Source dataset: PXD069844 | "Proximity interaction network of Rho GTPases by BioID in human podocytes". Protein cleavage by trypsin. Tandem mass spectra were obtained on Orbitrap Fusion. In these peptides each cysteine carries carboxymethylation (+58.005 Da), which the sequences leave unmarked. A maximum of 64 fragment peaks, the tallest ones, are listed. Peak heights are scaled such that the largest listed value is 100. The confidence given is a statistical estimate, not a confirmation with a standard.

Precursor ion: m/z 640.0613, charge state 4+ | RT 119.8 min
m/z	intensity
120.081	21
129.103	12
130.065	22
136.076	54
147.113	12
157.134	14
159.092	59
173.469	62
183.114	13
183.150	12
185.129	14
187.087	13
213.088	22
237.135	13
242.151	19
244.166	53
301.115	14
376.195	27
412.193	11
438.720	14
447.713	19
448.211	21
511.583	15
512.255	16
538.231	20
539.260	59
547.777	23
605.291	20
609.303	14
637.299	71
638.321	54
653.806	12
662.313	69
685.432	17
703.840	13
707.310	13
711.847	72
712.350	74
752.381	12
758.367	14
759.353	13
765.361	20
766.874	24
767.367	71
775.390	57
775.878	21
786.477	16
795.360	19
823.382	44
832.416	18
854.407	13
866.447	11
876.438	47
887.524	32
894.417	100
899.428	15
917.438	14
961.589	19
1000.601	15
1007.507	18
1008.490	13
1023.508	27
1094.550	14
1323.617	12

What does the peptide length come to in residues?
The peptide has 23 residues.

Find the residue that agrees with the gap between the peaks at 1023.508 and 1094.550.
It works out to 71.042, which fits alanine (A) (residue mass 71.037).

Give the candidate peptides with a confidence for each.
1) VHDEGVWALQVNDAFTHVYSGGR: very high, 99%

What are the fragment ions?
894.417 b8
712.350 y13²⁺ iso1
711.847 y13²⁺
767.367 y14-NH3²⁺
637.299 b6
662.313 y12²⁺
159.092 imm(W)
539.260 y5
775.390 y7
136.076 imm(Y)
876.438 y8
823.382 b7
376.195 y4
1023.508 y9
766.874 y14-H2O²⁺
547.777 y10²⁺
120.081 imm(F)
448.211 b8²⁺ iso1
775.878 y14²⁺
605.291 y11²⁺
538.231 b5
242.151 int LQ
447.713 b8²⁺
1007.507 b9
832.416 y15²⁺
512.255 y9²⁺
758.367 y7-NH3
185.129 int AL
438.720 y8²⁺
1094.550 y10
157.134 int AL-CO
301.115 int NDA
609.303 b11-NH3²⁺
237.135 b2
759.353 b14-NH3²⁺
1323.617 y12
653.806 y12-NH3²⁺
412.193 b7²⁺

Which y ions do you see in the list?
y4, y5, y7, y8, y9, y10, y11, y12, y13, y14 and y15.

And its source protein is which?
WD repeat-containing protein 48 (WDR48, Q8TAF3), residues 250 to 272.

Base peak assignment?
The peak at m/z 894.417 comes from b8, that is, the first 8 residues (VHDEGVWA), charge 1+.